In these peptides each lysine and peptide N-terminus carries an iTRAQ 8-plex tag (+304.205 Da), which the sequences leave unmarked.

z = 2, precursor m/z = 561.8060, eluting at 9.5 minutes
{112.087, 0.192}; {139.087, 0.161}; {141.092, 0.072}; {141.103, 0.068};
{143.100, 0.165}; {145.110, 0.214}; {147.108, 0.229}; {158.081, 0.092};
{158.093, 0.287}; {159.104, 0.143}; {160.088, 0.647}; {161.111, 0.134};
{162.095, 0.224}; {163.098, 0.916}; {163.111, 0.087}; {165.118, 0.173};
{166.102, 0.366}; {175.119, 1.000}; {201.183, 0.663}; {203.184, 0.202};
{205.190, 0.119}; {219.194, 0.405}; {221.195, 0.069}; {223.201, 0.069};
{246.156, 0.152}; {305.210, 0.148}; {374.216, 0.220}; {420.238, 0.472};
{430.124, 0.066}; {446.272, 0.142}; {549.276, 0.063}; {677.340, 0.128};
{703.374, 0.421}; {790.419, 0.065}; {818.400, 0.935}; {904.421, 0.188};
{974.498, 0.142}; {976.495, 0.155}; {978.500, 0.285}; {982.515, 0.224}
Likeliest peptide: DQELSAR, probability 0.95
Precursor error: -0.8 ppm; Matched intensity: 29%; Cleavages seen: 5 of 6; From protein: NADH dehydrogenase [ubiquinone] 1 beta subcomplex subunit 6 (A0A3Q1GNE7); Protein positions: 25-31; Measured neutral mass: 1121.597 Da; Order not fixed by the main ion series: Q2-E3
Fragment ions:
112.09	immonium R-NH3
158.09	y1-NH3
175.12	y1
246.16	y2
305.21	intact tag
420.24	b1
446.27	y4
677.34	b3
703.37	y6
790.42	b4

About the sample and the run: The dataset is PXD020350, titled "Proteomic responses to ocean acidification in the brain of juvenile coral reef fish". The sample is from Acanthochromis polyacanthus. The digest was prepared with trypsin. Instrument for these spectra: Q Exactive HF.